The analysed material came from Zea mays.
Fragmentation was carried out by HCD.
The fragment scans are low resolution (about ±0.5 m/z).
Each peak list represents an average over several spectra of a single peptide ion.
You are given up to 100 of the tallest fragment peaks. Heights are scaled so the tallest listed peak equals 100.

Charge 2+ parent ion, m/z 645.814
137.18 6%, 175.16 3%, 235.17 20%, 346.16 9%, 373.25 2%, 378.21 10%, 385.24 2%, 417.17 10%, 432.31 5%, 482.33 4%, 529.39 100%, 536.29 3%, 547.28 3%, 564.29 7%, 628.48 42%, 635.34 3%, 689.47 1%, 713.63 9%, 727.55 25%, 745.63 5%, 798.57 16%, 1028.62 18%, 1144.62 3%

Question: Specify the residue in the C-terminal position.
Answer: Lysine, K.

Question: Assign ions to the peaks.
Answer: y4 (432.31); y5 +P (529.39); y6 +V (628.48); y7 +V (727.55); y8 +A (798.57); y10 +DD (1028.62); b3 +FDD (378.21); b5 +DA (564.29); b11 (1144.62); b5-NH3 (547.28); a2 (235.17); a5 (536.29); a6 (635.34)

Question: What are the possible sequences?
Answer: FDDDAVVPVGEK
Confidence in the match: confident